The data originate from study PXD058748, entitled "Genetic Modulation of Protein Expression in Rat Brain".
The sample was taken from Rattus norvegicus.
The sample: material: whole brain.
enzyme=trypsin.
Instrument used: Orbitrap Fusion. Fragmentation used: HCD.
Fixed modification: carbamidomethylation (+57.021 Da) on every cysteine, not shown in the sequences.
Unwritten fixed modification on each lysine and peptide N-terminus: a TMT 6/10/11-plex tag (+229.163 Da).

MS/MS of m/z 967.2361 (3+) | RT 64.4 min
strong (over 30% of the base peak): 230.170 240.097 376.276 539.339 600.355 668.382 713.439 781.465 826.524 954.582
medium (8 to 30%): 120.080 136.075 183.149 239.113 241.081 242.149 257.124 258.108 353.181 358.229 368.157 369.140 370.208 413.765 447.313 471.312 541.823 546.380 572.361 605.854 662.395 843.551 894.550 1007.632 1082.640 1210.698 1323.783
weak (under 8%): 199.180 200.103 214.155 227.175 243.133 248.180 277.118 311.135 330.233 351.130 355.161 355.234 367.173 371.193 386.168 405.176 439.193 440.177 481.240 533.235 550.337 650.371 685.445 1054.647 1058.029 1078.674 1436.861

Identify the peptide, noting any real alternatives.
- QLEILQQQLLQEQALLLEYK - 99%

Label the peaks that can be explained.
136.075 [Y immonium], 199.180 [int IL-CO], 200.103 [int QA], 214.155 [int LQ-CO], 227.175 [int IL], 230.170 [whole tag], 240.097 [int QE-H2O], 242.149 [int LQ], 243.133 [int LE], 257.124 [int QQ], 258.108 [int QE], 330.233 [a1], 353.181 [int LQE-H2O], 355.234 [int ILQ], 358.229 [b1], 368.157 [int QEQ-H2O], 370.208 [int LQQ], 371.193 [int LQE], 376.276 [y1], 386.168 [int QEQ], 471.312 [b2], 539.339 [y2], 572.361 [a3], 600.355 [b3], 650.371 [y3-H2O], 668.382 [y3], 685.445 [a4], 713.439 [b4], 781.465 [y4], 826.524 [b5], 894.550 [y5], 954.582 [b6], 1007.632 [y6], 1054.647 [a7], 1078.674 [y7], 1082.640 [b7], 1210.698 [b8], 1323.783 [b9], 1436.861 [b10]

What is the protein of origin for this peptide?
non-specific serine/threonine protein kinase (Mink1, A0A0G2JV77), residues 462 to 481.